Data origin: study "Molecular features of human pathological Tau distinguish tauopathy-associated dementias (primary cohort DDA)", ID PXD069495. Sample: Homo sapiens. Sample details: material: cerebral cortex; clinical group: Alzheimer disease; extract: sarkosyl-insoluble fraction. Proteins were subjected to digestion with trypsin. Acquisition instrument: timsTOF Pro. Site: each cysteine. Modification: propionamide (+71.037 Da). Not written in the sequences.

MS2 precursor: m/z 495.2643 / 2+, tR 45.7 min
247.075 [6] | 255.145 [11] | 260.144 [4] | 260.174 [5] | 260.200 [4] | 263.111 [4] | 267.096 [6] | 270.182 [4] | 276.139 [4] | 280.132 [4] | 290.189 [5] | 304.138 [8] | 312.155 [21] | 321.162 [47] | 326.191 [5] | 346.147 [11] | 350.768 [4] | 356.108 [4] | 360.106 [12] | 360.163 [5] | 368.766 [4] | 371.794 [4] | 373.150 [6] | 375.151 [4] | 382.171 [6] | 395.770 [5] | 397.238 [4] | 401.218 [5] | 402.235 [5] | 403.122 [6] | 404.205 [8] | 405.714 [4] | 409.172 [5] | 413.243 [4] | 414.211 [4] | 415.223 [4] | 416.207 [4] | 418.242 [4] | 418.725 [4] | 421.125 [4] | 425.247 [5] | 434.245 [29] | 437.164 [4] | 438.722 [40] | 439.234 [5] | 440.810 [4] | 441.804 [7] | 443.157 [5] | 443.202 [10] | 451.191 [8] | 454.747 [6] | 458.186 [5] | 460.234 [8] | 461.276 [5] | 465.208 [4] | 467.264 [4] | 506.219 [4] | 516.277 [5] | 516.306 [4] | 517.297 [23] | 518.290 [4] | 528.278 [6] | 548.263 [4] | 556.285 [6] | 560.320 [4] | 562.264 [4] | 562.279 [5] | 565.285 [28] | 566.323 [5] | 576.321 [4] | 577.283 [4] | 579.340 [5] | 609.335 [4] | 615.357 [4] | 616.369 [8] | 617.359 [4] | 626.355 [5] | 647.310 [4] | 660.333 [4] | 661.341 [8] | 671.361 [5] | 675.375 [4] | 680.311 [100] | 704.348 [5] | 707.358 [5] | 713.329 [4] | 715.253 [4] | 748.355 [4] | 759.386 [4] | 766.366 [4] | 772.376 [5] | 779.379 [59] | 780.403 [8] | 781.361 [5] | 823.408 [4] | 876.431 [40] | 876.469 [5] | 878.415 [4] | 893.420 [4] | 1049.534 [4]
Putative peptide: IPVDMLCK [0.99]
Modified residues: only the fixed ones
Formula: C43H76N10O12S2
Monoisotopic mass: 988.5086 Da
Precursor error: +5.5 ppm
Intensity explained: 48%
Species: Homo sapiens
Observed mass: 988.514 Da
Peaks accounted for: 247.075 is DM internal | 304.138 is y2-NH3 | 312.155 is PVD internal | 321.162 is y2 | 346.147 is VDM internal | 360.163 is DML internal | 425.247 is b4 | 434.245 is y3 | 438.722 is y7^2 | 548.263 is y4-NH3 | 556.285 is b5 | 565.285 is y4 | 680.311 is y5 | 779.379 is y6 | 876.431 is y7